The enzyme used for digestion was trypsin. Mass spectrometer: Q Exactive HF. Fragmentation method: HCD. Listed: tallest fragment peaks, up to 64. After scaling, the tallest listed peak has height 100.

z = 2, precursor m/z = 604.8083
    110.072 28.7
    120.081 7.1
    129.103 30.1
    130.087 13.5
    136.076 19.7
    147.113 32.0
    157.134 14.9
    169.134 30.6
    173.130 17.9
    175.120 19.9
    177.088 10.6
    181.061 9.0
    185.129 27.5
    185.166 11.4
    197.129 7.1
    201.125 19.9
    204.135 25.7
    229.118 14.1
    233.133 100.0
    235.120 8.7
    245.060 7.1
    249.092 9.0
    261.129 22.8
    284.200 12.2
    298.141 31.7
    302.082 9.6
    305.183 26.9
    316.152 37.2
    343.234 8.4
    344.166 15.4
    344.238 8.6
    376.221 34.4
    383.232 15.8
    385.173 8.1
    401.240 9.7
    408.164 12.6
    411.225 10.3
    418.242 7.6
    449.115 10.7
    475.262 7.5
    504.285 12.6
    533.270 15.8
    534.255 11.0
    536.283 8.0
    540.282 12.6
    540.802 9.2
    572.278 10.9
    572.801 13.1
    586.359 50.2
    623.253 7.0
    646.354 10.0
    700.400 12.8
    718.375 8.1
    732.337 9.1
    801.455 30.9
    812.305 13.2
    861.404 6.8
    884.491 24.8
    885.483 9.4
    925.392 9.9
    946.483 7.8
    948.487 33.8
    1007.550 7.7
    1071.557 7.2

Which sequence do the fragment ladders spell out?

The neutral mass of the precursor (m/z 604.8083, 2+) is 1207.602 Da.

y ions in order from the C-terminus, measured from water plus a proton (19.018):
y1 147.113: +128.095 = K
y2 204.135: +57.022 = G
y3 305.183: +101.048 = T
y4 376.221: +71.038 = A
y6 586.359: +210.138 = a gap that could be L/I + P
y7 700.400: +114.041 = N
y8 801.455: +101.055 = T
y9 948.487: +147.032 = M(+15.99)
From the end of the y ladder to the whole peptide (MH+): 260.12 = a gap that could be L/I + M(+15.99), or P + Y

b ladder as read from the N-terminus, with a proton (1.007) as the base:
b2 261.129: +260.122 = a gap that could be L/I + M(+15.99), or P + Y
b3 408.164: +147.035 = M(+15.99)
b5 623.253: +215.089 = a gap that could be N + T, or Q + S

What the steps support is <gap 260.122>M(+15.99)TN<gap 210.138>ATGK; they leave the rest open.

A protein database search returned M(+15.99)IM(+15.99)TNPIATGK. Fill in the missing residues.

M(+15.99)I weighs 260.119, for the gap of 260.122.
PI weighs 210.137, for the gap of 210.138.
Total: 1207.594 Da calculated, 1207.602 Da from the precursor.

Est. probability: 0.99
Labelled peaks: 129.103 is y(1)-18 | 130.087 is y(1)-17 | 147.113 is y(1) | 197.129 is b(2)-64 | 204.135 is y(2) | 233.133 is a(2) | 261.129 is b(2) | 305.183 is y(3) | 344.166 is b(3)-64 | 376.221 is y(4) | 383.232 is internal PIAT | 408.164 is b(3) | 586.359 is y(6) | 623.253 is b(5) | 700.400 is y(7) | 801.455 is y(8) | 884.491 is y(9)-64 | 948.487 is y(9)